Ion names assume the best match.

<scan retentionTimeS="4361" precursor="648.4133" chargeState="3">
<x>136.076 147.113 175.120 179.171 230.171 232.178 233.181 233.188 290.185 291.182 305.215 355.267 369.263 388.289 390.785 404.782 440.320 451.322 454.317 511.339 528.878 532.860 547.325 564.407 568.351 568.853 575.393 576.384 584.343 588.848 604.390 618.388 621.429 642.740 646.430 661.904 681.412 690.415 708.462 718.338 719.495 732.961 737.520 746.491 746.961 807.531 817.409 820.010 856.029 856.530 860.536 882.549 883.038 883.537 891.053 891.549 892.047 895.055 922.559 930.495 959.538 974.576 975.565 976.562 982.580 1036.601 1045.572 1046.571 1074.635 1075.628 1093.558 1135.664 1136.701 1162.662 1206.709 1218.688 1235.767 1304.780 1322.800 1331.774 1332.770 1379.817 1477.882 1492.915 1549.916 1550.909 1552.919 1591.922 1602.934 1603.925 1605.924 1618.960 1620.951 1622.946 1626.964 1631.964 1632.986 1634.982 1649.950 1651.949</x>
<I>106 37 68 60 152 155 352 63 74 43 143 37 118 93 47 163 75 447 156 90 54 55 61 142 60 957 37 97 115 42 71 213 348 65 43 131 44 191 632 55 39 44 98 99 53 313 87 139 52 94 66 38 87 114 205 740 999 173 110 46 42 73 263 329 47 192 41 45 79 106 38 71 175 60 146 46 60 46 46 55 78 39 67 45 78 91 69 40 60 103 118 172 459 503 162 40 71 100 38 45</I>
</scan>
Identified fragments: 451.322 (y1) | 564.407 (y2) | 621.429 (y3) | 708.462 (y4) | 807.531 (y5) | 922.559 (y6) | 1036.601 (y7) | 1135.664 (y8) | 1206.709 (y9) | 737.520 (b1) | 369.263 (b1++) | 404.782 (b2++) | 454.317 (b3++) | 511.339 (b4++) | 1136.701 (b5) | 568.853 (b5++) | 1235.767 (b6) | 618.388 (b6++) | 1322.800 (b7) | 661.904 (b7++) | 1379.817 (b8) | 690.415 (b8++) | 1492.915 (b9) | 746.961 (b9++) | 1304.780 (b7-H2O) | 681.412 (b8-H2O++) | 642.740 (precursor-NH3+++) | 305.215 (whole tag)
Best hit: (tmtpro)-K(tmtpro)AVNDVSGLK(tmtpro)
Confidence in the match: confident
Precursor mass error: +7.6 ppm; Share of listed intensity explained: 38%; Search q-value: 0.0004; Observed mass: 1942.218 Da

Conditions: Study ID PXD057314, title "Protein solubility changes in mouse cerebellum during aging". organism=Mus musculus. Experimental condition: run type: fraction series; material: cerebellum; fraction: 20. The peptides come from proteins digested with trypsin. The mass spectrometer used was Orbitrap Exploris 480, with HCD as the fragmentation method.